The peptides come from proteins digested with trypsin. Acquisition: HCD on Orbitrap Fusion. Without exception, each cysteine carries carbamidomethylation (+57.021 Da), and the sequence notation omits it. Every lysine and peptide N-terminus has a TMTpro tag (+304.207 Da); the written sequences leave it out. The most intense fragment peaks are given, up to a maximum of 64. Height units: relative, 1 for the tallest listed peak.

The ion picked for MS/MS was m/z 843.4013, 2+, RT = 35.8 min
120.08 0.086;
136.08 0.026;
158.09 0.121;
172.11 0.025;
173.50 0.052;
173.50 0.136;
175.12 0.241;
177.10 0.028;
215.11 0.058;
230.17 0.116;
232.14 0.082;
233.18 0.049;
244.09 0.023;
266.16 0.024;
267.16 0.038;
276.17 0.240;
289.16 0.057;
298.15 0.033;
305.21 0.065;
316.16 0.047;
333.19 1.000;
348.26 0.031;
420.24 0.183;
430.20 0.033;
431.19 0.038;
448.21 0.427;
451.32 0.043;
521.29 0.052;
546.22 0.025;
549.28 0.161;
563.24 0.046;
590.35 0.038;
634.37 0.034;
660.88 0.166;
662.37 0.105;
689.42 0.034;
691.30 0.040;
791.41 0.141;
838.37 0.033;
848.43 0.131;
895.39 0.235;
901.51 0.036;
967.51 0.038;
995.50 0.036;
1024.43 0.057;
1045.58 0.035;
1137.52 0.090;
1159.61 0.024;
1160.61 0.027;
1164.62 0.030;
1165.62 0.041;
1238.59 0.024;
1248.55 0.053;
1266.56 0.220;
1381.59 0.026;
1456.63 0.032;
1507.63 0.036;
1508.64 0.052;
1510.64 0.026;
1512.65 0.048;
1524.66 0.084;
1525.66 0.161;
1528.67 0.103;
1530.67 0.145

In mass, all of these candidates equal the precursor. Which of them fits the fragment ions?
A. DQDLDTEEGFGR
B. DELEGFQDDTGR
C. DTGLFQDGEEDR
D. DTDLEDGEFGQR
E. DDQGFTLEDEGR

B; DELEGFQDDTGR. Counting the matched b and y ions gives 4 for A, 18 for B, 4 for C, 4 for D and 4 for E.

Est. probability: 0.99
What each peak is: 175.12: y1 +R, 232.14: y2 +G, 333.19: y3 +T, 448.21: y4 +D, 563.24: y5 +D, 691.30: y6 +Q, 838.37: y7 +F, 895.39: y8 +G, 1024.43: y9 +E, 1137.52: y10 +L, 1266.56: y11 +E, 420.24: b1 +D, 549.28: b2 +E, 662.37: b3 +L, 791.41: b4 +E, 848.43: b5 +G, 995.50: b6 +F, 1238.59: b8 +QD, 158.09: y1-NH3, 215.11: y2-NH3, 316.16: y3-NH3, 430.20: y4-H2O, 431.19: y4-NH3, 546.22: y5-NH3, 1248.55: y11-H2O, 521.29: a2, 634.37: a3, 967.51: a6, 244.09: internal-QD, 120.08: imm(F), 305.21: whole tag